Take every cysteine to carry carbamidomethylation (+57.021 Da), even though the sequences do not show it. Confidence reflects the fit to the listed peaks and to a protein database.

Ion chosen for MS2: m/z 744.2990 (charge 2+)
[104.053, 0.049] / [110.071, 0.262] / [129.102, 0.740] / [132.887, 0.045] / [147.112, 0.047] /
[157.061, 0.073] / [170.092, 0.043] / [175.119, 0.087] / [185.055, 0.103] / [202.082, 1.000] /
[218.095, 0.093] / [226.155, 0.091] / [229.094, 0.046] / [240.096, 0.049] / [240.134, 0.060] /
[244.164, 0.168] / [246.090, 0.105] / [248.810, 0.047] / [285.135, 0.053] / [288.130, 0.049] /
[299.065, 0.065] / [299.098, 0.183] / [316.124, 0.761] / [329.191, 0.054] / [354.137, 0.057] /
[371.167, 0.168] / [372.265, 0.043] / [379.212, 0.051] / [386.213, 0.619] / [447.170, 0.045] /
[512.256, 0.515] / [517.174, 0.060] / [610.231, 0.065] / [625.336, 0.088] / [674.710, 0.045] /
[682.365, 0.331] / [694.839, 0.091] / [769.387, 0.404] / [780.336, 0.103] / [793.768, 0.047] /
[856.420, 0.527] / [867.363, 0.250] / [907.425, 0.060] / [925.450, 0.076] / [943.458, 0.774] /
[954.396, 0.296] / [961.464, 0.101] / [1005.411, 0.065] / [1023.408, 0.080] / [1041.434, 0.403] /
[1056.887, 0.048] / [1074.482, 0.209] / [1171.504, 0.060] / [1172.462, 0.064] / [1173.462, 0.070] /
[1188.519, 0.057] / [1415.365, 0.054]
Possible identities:
1. SNNMSSSGLGS[+79.9663]PNR (confidence 0.99)
Modified residues: phosphorylation on S11
Formula: C53H91N20O26PS
Monoisotopic mass: 1486.5872 Da
Share of listed intensity explained: 72%
Bonds covered: 9 of 13
Assignments: 104.053 [imm M], 175.119 [y1], 185.055 [b2-NH3], 202.082 [b2], 218.095 [internal-NM-CO], 229.094 [internal-NN], 246.090 [internal-NM], 288.130 [a3], 299.098 [b3-NH3], 316.124 [b3], 386.213 [y3], 447.170 [b4], 512.256 [y5-H3PO4], 517.174 [b5-NH3], 610.231 [y5], 625.336 [y6-H3PO4], 682.365 [y7-H3PO4], 769.387 [y8-H3PO4], 780.336 [y7], 856.420 [y9-H3PO4], 867.363 [y8], 943.458 [y10-H3PO4], 954.396 [y9], 1023.408 [y10-H2O], 1041.434 [y10], 1074.482 [y11-H3PO4], 1172.462 [y11], 1173.462 [y11 13C]

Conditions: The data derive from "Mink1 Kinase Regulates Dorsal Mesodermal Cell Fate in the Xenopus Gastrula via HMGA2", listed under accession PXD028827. The sample derives from Xenopus tropicalis. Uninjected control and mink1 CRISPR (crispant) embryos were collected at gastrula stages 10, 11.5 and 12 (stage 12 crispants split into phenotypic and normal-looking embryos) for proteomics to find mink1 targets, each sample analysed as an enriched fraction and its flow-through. Sample details: material: whole embryo lysate, soluble fraction; genotype: wild type; treatment: uninjected control; time: stage 10. Instrument = LTQ Orbitrap Elite.